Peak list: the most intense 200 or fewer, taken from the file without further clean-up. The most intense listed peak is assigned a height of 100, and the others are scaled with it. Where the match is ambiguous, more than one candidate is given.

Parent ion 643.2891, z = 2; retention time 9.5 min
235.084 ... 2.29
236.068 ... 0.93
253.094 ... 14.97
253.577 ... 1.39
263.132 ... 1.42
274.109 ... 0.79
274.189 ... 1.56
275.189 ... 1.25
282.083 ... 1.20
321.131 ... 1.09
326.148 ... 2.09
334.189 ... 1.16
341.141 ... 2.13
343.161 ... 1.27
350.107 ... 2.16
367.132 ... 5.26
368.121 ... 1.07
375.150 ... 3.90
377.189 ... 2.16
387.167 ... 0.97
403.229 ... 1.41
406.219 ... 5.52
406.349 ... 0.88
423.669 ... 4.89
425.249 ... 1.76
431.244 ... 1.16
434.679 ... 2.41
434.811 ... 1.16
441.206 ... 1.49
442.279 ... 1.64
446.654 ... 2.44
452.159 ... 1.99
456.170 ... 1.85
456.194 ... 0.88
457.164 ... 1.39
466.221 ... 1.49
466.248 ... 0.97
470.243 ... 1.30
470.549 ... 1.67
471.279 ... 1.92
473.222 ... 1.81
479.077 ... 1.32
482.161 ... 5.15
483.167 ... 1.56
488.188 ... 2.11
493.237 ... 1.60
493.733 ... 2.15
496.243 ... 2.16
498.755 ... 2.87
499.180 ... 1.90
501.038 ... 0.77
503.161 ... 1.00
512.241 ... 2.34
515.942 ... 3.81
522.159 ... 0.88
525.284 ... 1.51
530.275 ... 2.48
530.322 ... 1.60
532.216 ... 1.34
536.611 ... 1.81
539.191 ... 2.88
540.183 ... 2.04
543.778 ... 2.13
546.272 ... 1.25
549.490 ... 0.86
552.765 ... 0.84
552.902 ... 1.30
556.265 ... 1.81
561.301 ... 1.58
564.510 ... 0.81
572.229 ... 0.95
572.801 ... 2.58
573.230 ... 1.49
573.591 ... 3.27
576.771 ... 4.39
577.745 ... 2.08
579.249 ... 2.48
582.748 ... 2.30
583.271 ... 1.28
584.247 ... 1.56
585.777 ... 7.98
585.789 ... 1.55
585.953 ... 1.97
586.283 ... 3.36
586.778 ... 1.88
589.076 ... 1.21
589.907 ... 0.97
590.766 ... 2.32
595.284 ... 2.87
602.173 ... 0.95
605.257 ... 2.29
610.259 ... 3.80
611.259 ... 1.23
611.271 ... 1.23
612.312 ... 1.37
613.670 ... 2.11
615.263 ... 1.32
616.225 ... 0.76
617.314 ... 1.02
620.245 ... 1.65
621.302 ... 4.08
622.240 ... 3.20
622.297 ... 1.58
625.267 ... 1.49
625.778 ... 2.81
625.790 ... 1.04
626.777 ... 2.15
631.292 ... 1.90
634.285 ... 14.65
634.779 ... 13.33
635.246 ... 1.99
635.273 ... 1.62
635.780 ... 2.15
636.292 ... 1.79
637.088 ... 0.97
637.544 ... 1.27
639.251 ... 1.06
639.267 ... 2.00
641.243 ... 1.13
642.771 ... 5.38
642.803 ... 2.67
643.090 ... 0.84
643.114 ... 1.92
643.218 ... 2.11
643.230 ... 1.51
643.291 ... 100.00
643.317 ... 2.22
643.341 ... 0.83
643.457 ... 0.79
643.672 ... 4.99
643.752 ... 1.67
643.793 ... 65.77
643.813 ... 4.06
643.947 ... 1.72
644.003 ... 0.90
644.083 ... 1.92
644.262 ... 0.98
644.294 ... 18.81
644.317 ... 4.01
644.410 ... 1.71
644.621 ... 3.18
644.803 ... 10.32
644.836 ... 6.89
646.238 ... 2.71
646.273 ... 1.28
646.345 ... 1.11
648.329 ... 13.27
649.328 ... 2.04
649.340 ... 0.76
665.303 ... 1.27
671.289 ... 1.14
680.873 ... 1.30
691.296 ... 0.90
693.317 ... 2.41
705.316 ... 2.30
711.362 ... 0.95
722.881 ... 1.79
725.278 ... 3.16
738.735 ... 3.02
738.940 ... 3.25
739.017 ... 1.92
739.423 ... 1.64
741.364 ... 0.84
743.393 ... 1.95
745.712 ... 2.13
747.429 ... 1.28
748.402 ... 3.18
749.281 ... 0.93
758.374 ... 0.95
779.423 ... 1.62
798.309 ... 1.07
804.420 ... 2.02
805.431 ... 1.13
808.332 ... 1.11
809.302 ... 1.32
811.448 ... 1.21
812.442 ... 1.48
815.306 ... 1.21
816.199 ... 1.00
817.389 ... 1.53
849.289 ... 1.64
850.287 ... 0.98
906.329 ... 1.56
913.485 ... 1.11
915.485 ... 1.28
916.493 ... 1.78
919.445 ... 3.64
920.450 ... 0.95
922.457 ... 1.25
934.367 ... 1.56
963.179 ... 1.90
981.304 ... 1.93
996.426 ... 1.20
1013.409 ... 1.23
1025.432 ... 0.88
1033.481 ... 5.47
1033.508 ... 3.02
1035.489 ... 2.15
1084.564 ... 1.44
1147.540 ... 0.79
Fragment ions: y2 at 274.19 | y3 at 403.23 | y5 at 561.30 | y6 at 648.33 | y8 at 804.42 | y9 at 919.45 | y10 at 1033.48 | y11++ at 585.78 | b2 at 253.09 | b3 at 367.13 | b4 at 482.16 | b5 at 539.19 | b7 at 725.28 | y6-NH3 at 631.29 | y11-H2O++ at 576.77 | b2-H2O at 235.08 | b3-NH3 at 350.11 | b5-NH3 at 522.16 | b6-H2O at 620.25 | b8-H2O at 808.33 | b8-NH3 at 809.30 | parent-H2O++ at 634.29 | parent-NH3++ at 634.78 | parent++ at 643.29 | internal STGE at 375.15 | b4 M+1 at 483.17 | y11++ M+1 at 586.28 | y6 M+1 at 649.33 | y9 M+1 at 920.45
Proposed sequence: DHNDGVSTGEVR (0.99)
PTMs: none
Precursor mass error: -4.5 ppm
Explained intensity: 36%
Bonds covered: 9 of 11
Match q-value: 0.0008
Source protein: Late embryogenesis abundant protein At3g53040-like (LOC101494467, A0A1S2Y0W2)
Position in protein: 74-85
Species: Cicer arietinum
Precursor neutral mass: 1284.564 Da
Residues whose order the peaks leave open: T8-G9, V11-R12

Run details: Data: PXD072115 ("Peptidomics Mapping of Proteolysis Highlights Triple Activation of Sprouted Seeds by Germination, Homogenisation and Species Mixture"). The study examines how germination, homogenisation of sprouts and co-incubation of homogenates from different species enhance proteolysis of seed proteins. Peptides released from chickpea, lentil, mung bean and broccoli were profiled in soaked seeds, sprouted seeds, and homogenised sprouts incubated alone or mixed with other species. Instrument of acquisition: timsTOF Pro.